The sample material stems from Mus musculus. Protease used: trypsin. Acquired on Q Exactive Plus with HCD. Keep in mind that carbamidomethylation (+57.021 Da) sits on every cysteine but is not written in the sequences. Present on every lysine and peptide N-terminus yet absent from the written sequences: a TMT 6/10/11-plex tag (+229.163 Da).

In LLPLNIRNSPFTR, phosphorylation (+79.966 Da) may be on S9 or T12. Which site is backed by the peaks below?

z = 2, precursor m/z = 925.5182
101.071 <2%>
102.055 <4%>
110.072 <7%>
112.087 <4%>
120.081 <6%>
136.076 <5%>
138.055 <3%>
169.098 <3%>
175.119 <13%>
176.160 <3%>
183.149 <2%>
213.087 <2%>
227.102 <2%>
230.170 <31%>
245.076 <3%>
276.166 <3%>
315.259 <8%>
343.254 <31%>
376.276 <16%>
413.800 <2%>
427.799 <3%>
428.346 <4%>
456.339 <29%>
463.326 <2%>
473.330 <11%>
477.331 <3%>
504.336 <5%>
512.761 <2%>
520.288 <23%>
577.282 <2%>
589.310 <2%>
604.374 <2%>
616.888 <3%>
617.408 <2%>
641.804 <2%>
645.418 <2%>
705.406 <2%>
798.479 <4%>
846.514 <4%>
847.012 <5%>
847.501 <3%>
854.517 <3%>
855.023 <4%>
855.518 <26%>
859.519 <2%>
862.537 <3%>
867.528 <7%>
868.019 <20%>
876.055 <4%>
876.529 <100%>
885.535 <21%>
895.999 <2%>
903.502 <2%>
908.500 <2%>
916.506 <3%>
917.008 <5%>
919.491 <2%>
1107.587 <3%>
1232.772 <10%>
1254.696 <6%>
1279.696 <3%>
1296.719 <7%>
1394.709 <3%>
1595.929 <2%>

It sits on S9: LLPLNIRNS(ph)PFTR. What is seen for y2 at 276.166 and y4 at 520.288 fits S9 and does not fit T12.

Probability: 0.99
Marked peaks: immonium R-NH3 112.087, immonium F 120.081, y1 175.119, whole tag 230.170, y2 276.166, a1 315.259, b1 343.254, a2 428.346, b2 456.339, y4 520.288, y5-H3PO4 589.310, b9-H3PO4++ 616.888, precursor-H3PO4++ 876.529, precursor-H2O++ 916.506, precursor-NH3++ 917.008, b9-H3PO4 1232.772, y11-H3PO4 1296.719